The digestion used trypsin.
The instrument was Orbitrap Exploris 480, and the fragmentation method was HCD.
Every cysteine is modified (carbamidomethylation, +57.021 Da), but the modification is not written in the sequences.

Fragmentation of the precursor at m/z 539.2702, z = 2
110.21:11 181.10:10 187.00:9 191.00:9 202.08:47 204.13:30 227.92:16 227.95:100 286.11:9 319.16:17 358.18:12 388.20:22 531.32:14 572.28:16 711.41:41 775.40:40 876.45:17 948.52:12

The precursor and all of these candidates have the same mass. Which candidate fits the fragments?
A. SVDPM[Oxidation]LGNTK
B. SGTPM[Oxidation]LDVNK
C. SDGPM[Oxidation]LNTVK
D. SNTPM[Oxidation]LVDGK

Chosen: D (SNTPM[Oxidation]LVDGK).

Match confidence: 0.90
Fragment assignments: 202.08 (b2+), 711.41 (y7-CH4SO+), 775.40 (y7+), 204.13 (y2+), 388.20 (y7++), 319.16 (y3+), 876.45 (y8+), 572.28 (PM[Oxidation]LVD internal), 531.32 (y5+), 358.18 (PM[Oxidation]L internal)